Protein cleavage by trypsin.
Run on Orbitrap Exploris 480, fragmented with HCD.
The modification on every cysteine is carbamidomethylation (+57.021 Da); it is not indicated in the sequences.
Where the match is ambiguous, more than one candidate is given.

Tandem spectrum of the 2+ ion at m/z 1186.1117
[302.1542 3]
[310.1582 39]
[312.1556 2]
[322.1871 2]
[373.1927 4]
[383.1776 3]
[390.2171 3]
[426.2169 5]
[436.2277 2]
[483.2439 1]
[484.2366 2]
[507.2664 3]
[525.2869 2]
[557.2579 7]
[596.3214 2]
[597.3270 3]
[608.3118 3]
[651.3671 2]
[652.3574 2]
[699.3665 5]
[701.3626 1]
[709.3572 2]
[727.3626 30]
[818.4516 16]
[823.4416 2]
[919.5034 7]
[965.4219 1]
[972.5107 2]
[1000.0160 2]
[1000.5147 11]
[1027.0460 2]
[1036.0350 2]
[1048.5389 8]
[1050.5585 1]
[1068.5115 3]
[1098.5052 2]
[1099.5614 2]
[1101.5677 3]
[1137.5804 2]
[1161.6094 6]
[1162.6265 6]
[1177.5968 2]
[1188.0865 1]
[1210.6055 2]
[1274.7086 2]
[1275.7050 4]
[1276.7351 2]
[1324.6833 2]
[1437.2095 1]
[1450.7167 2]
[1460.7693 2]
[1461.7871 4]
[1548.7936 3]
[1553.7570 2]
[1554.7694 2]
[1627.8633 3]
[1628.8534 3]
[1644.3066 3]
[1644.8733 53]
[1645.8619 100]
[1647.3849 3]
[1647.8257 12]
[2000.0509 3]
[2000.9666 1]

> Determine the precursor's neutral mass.
The calculation (m/z − 1.00728) × 2 returns 2370.209 Da.

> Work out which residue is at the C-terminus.
The residue is arginine (R).

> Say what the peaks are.
302.1542: b3, 322.1871: y2, 373.1927: b4, 436.2277: y3, 484.2366: internal-PSGEI, 507.2664: y4, 557.2579: internal-MAK(bio), 597.3270: internal-PSGEII, 608.3118: y5, 699.3665: a5, 709.3572: b5-H2O, 727.3626: b5, 818.4516: y7, 919.5034: y8, 1000.0160: y16++, 1048.5389: y9, 1161.6094: y10, 1177.5968: precursor-NH3++, 1210.6055: b10, 1274.7086: y11, 1460.7693: y13, 1553.7570: b13, 1554.7694: b13 13C, 1627.8633: y15-NH3, 1628.8534: y15-NH3 13C, 1644.8733: y15

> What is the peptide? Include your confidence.
GLMAK(bio)PSGEIIETPITANFR
Assignment confidence: fairly high, 90%

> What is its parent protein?
DNA-directed RNA polymerase subunit beta' (rpoC, Q1D7U2), residues 736 to 755.

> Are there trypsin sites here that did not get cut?
No, none.